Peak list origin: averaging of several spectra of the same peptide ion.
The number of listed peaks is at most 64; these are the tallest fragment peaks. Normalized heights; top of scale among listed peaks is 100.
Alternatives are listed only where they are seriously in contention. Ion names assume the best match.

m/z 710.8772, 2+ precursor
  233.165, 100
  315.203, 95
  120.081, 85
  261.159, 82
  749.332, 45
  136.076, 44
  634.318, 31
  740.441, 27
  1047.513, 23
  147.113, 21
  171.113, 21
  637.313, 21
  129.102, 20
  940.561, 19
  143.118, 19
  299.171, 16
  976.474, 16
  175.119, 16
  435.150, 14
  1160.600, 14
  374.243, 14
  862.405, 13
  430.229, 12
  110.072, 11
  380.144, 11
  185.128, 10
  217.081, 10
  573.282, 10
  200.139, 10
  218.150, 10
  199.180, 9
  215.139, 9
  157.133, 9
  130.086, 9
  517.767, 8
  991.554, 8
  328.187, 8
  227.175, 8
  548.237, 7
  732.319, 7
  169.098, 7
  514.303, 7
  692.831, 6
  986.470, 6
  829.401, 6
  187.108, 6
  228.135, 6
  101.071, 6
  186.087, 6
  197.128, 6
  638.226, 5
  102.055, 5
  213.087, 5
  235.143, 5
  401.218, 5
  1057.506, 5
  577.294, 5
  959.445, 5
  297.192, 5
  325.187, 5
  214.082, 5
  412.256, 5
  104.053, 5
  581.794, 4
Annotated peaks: 147.113 y1+ +K; 218.150 y2+ +A; 315.203 y3+ +P; 430.229 y4+ +D; 577.294 y5+ +F; 634.318 y6+ +G; 976.474 y9+ +NLN[Deamidated]; 1047.513 y10+ +A; 1160.600 y11+ +L; 261.159 b2+ +FL; 374.243 b3+ +L; 129.102 y1-H2O+; 130.086 y1-NH3+; 200.139 y2-H2O+; 297.192 y3-H2O+; 732.319 y7-NH3+; 959.445 y9-NH3+; 233.165 a2+; 157.133 internal LA-CO; 169.098 internal PA; 185.128 internal LA; 186.087 internal AN; 199.180 internal LL-CO; 213.087 internal DP; 227.175 internal LL; 228.135 internal NL; 299.171 internal LAN; 412.256 internal LLAN; 435.150 internal N[Deamidated]GFD; 120.081 imm(F)
Call: FLLANLN[Deamidated]GFDPAK
Est. probability: 99%
Modified residues: deamidation on N7 | Molecular formula: C67H101N15O19 | Monoisotopic mass: 1419.7398 Da | Cleavages seen: 9 of 12 | From protein: Isoleucine--tRNA ligase (ileS, P00956) | Residues: 661-673 | Taxon: Escherichia coli | Order taken from the database: F1-L2, N5-N7

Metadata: Taxon: Escherichia coli. Ions fragmented via HCD.